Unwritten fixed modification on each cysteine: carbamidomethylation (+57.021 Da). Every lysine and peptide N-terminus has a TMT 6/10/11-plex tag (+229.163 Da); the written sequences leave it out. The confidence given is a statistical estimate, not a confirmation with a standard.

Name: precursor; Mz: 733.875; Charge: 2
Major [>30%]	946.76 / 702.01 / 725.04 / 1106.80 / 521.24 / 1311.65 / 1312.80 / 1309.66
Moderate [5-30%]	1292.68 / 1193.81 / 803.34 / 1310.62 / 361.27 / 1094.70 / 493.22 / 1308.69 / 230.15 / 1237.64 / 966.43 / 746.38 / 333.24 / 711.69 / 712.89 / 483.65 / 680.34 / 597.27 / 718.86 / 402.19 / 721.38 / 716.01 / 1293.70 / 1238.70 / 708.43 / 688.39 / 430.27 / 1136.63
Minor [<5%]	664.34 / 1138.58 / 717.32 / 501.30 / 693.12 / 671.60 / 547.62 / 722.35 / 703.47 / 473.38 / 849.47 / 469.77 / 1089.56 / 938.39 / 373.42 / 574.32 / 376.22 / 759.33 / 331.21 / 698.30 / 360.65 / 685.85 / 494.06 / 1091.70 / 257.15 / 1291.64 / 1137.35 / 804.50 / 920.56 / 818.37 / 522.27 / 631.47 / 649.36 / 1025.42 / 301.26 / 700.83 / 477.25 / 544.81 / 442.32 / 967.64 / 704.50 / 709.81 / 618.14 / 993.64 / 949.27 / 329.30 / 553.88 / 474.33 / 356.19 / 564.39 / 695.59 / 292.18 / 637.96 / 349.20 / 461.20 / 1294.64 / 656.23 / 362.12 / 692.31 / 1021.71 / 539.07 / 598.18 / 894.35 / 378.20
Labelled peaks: 946.76 -> y8; 725.04 -> prec-H2O 2+; 1106.80 -> y9; 521.24 -> b2; 1292.68 -> b9; 1193.81 -> b8; 803.34 -> b5; 361.27 -> b1; 1094.70 -> b7; 493.22 -> a2; 966.43 -> b6; 746.38 -> b4; 333.24 -> a1; 721.38 -> y6; 1293.70 -> b9 isotope; 664.34 -> y5; 501.30 -> y4; 722.35 -> y6 isotope; 849.47 -> y7; 1089.56 -> y9-NH3; 373.42 -> y3; 804.50 -> b5 isotope; 522.27 -> b2 isotope; 362.12 -> b1 isotope
Peptide call: MCPQGYQVVR [very strong]
Modified residues: only the fixed ones | Chemical formula: C60[13C]4H104N17[15N]O17S2 | Calculated mass: 1465.7373 Da | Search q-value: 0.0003 | Protein: EGF-containing fibulin-like extracellular matrix protein 1 (EFEMP1, Q12805) | Protein's organism: Homo sapiens | Precursor neutral mass: 1465.735 Da | Residues whose order the peaks leave open: none

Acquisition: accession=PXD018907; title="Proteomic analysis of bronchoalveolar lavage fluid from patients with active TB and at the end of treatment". The origin of the sample is Homo sapiens. Conditions of this sample: material: bronchoalveolar lavage fluid supernatant; mixed groups: active TB pretreatment and end of treatment in one TMT set; extract: albumin and IgG depleted, C18 StageTip fractionated peptides; fraction: fraction 5. Digestion enzyme: trypsin. How were the spectra acquired? On Orbitrap Fusion Lumos, using CID. MS2 resolution: low (0.5 m/z tolerance).